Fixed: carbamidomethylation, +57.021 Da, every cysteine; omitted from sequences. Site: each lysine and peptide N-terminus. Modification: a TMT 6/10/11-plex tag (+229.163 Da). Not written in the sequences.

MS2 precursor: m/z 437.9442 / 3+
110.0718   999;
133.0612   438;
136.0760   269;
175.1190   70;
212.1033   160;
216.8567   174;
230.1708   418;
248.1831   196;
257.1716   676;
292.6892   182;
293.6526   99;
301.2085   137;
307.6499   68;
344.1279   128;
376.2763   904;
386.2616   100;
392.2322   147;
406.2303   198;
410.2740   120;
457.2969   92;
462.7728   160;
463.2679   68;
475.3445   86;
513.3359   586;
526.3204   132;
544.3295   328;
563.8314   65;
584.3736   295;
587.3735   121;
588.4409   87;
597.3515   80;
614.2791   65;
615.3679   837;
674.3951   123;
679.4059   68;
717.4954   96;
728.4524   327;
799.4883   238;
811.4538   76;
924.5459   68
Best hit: GVASALAHK
Confidence: 0.99
Molecular formula: C53[13C]8H104N14[15N]2O15 | Monoisotopic mass: 1310.8076 Da | Intensity explained: 67% | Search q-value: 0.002 | Cleavage: one end was not made by the enzyme | Order taken from the database: G1-V2
Identified fragments: Imm-H (110.0718) | tag ion (230.1708) | y2++ (257.1716) | y3++ (292.6892) | y1 (376.2763) | b2 (386.2616) | b3 (457.2969) | y2 (513.3359) | b4-H2O (526.3204) | b4 (544.3295) | y3 (584.3736) | a5 (587.3735) | b5-H2O (597.3515) | b5 (615.3679) | b6 (728.4524) | b7 (799.4883)

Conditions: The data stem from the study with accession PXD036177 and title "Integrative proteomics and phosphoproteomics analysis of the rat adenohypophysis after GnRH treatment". The sample was obtained from Rattus norvegicus. The sample: material: adenohypophysis; multiplexed conditions: negative control and GnRH (gonadorelin) treated. The protein sample was treated with trypsin for digestion. The instrument was Q Exactive HF, and the fragmentation method was HCD.